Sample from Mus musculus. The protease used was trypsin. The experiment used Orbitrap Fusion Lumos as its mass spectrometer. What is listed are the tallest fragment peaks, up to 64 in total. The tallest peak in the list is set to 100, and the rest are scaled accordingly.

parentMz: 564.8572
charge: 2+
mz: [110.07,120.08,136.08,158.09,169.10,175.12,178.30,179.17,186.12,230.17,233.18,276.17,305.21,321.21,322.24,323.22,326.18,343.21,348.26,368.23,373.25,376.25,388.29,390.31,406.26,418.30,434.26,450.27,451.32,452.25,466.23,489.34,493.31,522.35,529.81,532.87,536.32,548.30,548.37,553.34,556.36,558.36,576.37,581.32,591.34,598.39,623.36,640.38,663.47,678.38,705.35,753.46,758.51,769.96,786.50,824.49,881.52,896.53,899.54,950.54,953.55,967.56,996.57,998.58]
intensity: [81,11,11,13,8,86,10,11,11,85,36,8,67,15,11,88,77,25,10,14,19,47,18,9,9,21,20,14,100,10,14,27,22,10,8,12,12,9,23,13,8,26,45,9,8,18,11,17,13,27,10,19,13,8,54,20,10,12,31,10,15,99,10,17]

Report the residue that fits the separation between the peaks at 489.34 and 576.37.
That is a gap of 87.03, so it matches serine (S) (residue mass 87.03).

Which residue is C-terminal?
Arginine [R].

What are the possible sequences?
[TMTpro]-ALSPLPAR
Conf.: confident, 98%
Lower-ranked matches: none

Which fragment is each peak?
- y1, 175.12
- y3-NH3, 326.18
- cleaved tag, 305.21
- b5, 786.50
- b1, 376.25
- b3, 576.37
- b2, 489.34
- b3-H2O, 558.36
- y3, 343.21
- a3, 548.37
- y7, 753.46
- y6, 640.38
- y7-H2O^2+, 368.23
- y5, 553.34
- a5, 758.51
- y1-NH3, 158.09
- y5-NH3, 536.32
- y6-NH3, 623.36
- a1, 348.26

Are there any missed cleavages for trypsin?
It has none.

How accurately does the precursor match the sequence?
Computed m/z 564.8566, giving +1.0 ppm error.

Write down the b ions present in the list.
b1, b2, b3 and b5.

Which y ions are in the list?
y1, y3, y5, y6 and y7.